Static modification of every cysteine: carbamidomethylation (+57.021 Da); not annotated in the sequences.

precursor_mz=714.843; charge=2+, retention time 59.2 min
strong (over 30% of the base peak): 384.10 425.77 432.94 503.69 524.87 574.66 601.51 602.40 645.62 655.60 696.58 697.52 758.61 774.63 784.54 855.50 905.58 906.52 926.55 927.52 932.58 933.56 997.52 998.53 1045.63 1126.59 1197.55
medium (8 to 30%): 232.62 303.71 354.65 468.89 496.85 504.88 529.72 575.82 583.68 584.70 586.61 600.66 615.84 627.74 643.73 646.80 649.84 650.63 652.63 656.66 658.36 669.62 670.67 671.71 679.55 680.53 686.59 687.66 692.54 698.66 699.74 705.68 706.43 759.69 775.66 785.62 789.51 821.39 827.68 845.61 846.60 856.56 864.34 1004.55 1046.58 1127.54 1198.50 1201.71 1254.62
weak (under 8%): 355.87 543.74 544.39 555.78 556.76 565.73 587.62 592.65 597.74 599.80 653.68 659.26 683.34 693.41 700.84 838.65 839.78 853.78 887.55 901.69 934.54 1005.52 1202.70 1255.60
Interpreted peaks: 574.66 y6, 645.62 y7, 774.63 y8, 905.58 y9, 1004.55 y10, 655.60 b6, 784.54 b7, 855.50 b8, 926.55 b9, 997.52 b10, 1126.59 b11, 1197.55 b12, 1254.62 b13, 887.55 y9-H2O, 838.65 b8-NH3, 575.82 y6 13C, 646.80 y7 13C, 656.66 b6 13C, 775.66 y8 13C, 785.62 b7 13C, 856.56 b8 13C, 906.52 y9 13C, 927.52 b9 13C, 998.53 b10 13C, 1005.52 y10 13C, 1127.54 b11 13C, 1198.50 b12 13C, 1255.60 b13 13C
Candidate peptides: {"(-17.03)-QIEAVMEAAAEAGR": "confident"}
Modified residues: cyclisation to pyroglutamate on the N-terminus
Formula: C59H97N17O22S
Monoisotopic mass: 1427.6715 Da
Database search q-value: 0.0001
Observed mass: 1427.671 Da
Order not fixed by the main ion series: Q1-A4

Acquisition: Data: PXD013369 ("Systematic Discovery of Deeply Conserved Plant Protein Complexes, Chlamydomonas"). The sample comes from Chlamydomonas reinhardtii. Sample details: run type: fraction series; material: whole cells; fraction: 50. Protease: trypsin. Fragmentation method: CID. Fragment masses are of low resolution, good to about 0.5 m/z.